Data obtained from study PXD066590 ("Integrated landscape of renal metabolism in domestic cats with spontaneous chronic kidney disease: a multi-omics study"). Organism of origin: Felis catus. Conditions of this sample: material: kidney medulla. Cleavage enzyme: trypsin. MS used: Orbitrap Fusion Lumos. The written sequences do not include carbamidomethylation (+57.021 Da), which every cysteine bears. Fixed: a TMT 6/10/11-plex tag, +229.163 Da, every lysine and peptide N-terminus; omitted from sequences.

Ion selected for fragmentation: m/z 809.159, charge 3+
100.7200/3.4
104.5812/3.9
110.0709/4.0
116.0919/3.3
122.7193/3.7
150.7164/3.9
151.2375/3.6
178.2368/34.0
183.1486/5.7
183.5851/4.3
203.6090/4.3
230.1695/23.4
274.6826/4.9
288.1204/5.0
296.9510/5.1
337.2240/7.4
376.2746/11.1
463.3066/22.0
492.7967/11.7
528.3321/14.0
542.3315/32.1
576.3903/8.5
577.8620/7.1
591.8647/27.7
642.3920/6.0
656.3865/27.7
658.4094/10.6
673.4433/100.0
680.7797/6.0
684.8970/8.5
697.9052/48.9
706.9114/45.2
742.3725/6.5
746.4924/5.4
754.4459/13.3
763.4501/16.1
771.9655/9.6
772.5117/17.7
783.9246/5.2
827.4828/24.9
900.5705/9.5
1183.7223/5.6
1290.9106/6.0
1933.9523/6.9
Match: KENGPVVETIQVPLSK 0.99
Modified residues: only the fixed ones; Molecular formula: C101[13C]12H192N23[15N]3O31; Calculated mass: 2424.4560 Da; Protein: polyribonucleotide nucleotidyltransferase (PNPT1, A0ABI7VQZ0); Protein positions: 585-600; Organism: Felis catus
Identified fragments: 673.4433: y4, 697.9052: b9-18(2+), 706.9114: b9(2+), 542.3315: b6(2+), 656.3865: b8(2+), 591.8647: b7(2+), 827.4828: b11(2+), 230.1695: cleaved tag, 463.3066: y2, 772.5117: y5, 763.4501: b10(2+), 754.4459: b10-18(2+), 492.7967: b5(2+), 376.2746: y1, 900.5705: y6, 576.3903: y3, 337.2240: y4(2+)